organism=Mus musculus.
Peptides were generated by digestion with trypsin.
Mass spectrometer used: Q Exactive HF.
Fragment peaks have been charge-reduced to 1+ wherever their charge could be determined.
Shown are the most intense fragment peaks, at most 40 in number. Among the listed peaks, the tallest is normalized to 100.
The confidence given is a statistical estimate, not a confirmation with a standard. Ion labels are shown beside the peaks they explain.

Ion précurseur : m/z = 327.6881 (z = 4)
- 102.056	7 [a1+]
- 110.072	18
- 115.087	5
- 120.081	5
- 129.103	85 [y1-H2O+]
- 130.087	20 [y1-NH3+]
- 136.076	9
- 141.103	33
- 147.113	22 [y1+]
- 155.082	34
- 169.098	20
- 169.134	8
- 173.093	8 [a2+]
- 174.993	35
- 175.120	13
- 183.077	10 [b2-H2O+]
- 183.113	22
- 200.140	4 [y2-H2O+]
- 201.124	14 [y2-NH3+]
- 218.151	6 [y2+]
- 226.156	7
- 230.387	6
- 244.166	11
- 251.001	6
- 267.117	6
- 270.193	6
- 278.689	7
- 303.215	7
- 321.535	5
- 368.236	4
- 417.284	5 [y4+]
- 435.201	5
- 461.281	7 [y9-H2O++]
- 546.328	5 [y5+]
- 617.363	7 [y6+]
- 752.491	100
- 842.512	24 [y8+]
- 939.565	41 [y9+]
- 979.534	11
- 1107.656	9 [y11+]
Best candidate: EAPAPPKAEAKAK, 0.99
PTMs: none; Cleavages seen: 8 of 12; Protein match: Large ribosomal subunit protein uL23 (Rpl23a, P62751); Observed mass: 1306.723 Da; Residues the ladder does not order: E1-A2, P3-A4, P6-K7, A10-K11